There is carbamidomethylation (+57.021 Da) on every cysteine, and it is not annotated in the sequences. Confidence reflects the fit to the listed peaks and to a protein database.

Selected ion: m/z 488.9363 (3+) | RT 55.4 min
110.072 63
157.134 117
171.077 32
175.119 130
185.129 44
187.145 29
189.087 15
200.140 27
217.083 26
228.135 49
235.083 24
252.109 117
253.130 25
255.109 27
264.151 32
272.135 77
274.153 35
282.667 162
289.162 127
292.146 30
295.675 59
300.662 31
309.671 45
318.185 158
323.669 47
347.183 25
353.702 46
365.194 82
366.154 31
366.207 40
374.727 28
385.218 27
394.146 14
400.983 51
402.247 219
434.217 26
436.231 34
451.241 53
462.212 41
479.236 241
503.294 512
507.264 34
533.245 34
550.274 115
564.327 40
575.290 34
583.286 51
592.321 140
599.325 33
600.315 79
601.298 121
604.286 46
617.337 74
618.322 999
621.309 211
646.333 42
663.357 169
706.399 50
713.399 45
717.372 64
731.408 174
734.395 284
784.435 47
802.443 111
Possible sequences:
- INHNIAALN(deam)TLNR | 0.98
Modifications: deamidation on N9 | Mass error: +1.8 ppm | Backbone bonds with an ion: 11 of 12 | Order not fixed by the main ion series: I1-N2
Interpreted peaks:
618.322 y5
503.294 y4
734.395 b7
479.236 b4
402.247 y3
731.408 y6
663.357 b6
592.321 b5
175.119 y1
289.162 y2
601.298 y5-NH3
252.109 internal-NH
157.134 internal-IA-CO
802.443 y7
365.194 b3
600.315 y5-H2O
272.135 y2-NH3
717.372 b7-NH3
110.072 immonium H
451.241 a4
706.399 a7
228.135 b2
323.669 b6-NH3++
784.435 y7-H2O
713.399 y6-H2O
185.129 internal-IA
646.333 b6-NH3
462.212 b4-NH3
366.207 y6++
564.327 a5
436.231 internal-HNIA
575.290 b5-NH3
366.154 internal-NHN
300.662 y5-H2O++
385.218 y3-NH3
200.140 a2
217.083 internal-N(deam)T
347.183 b3-H2O
189.087 internal-N(deam)T-CO

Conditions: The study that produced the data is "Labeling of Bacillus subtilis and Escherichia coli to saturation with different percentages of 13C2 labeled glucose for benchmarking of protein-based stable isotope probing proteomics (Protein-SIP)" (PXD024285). The study's record names Escherichia coli and Bacillus subtilis subsp. subtilis 6051-HGW. Sample details: strain: ATCC 6051; material: cells; medium: Bacillus minimal medium with glucose; treatment: glucose-2-13C labeling; dose: 0% 13C2 glucose (natural abundance). The peptides come from proteins digested with trypsin. The spectra come from Q Exactive Plus, and fragmentation was by HCD.